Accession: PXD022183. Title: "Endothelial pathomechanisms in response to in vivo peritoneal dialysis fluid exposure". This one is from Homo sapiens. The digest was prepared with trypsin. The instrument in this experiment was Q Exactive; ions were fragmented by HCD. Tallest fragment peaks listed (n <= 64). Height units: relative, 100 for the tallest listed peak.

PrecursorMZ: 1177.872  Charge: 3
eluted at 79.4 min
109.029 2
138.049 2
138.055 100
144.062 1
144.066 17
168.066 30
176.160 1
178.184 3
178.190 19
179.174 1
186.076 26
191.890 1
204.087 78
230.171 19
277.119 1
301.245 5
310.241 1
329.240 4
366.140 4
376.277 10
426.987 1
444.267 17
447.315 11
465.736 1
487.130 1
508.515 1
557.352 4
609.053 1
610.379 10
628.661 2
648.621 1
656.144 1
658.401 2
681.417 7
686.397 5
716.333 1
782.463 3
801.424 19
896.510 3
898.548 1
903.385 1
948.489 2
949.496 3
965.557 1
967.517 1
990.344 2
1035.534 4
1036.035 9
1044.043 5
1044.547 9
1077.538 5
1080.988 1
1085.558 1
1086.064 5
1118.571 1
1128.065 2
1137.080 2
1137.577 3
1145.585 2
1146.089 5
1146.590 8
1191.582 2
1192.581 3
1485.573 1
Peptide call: [TMT6plex]-VDLEDFENNTAYAK[TMT6plex], glycosylated (about 1445 Da of glycan, composition uncertain) [90%]
Peak annotations:
y1 376.277
y2 447.315
y3 610.379
y4 681.417
y5 782.463
y6 896.510
b1 329.240
b2 444.267
b3 557.352
b4 686.397
b5 801.424
b6 948.489
b7 1077.538
b8 1191.582
a1 301.245
a4 658.401
HexNAc fragment 138.055
HexNAc fragment 144.066
HexNAc-2H2O 168.066
HexNAc-H2O 186.076
HexNAc 204.087
HexHexNAc 366.140
Y0++ 1044.043
Y1++ 1145.585
internal-FE 277.119
intact tag 230.171
b6 isotope 949.496
Y0++ isotope 1044.547
Y1++ isotope 1146.089
Y1++ 2nd isotope 1146.590